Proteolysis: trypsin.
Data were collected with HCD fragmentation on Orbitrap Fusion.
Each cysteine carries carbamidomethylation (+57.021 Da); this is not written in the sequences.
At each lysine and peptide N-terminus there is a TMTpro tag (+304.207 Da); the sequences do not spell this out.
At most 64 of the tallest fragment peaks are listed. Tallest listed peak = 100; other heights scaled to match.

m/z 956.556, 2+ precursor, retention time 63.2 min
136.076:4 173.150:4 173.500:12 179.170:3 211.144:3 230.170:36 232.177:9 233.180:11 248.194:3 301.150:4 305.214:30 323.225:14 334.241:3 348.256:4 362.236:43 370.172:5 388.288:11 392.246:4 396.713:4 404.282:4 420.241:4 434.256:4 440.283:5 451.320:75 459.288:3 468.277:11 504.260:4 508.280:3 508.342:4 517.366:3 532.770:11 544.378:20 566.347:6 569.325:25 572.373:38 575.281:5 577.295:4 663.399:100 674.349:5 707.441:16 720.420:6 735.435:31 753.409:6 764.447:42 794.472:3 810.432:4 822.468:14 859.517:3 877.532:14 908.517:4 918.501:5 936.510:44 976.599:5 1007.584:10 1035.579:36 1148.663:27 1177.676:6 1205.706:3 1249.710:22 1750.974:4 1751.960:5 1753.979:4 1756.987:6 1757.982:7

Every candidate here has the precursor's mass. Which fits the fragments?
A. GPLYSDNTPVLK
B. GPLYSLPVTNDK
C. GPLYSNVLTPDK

C
Number of matched b and y ions: 7 for A, 8 for B and 16 for C.

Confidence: high
Peak identities: 136.076: imm Y, 211.144: int(PL), 301.150: int(SNV), 305.214: tag ion, 334.241: a1, 362.236: b1, 451.320: y1, 459.288: b2, 544.378: a3, 566.347: y2, 572.373: b3, 575.281: int(PLYSN), 663.399: y3, 674.349: int(PLYSNV), 707.441: a4, 735.435: b4, 764.447: y4, 794.472: a5, 822.468: b5, 859.517: y5-H2O, 877.532: y5, 908.517: a6, 918.501: b6-H2O, 936.510: b6, 976.599: y6, 1007.584: a7, 1035.579: b7, 1148.663: b8, 1177.676: y8, 1249.710: b9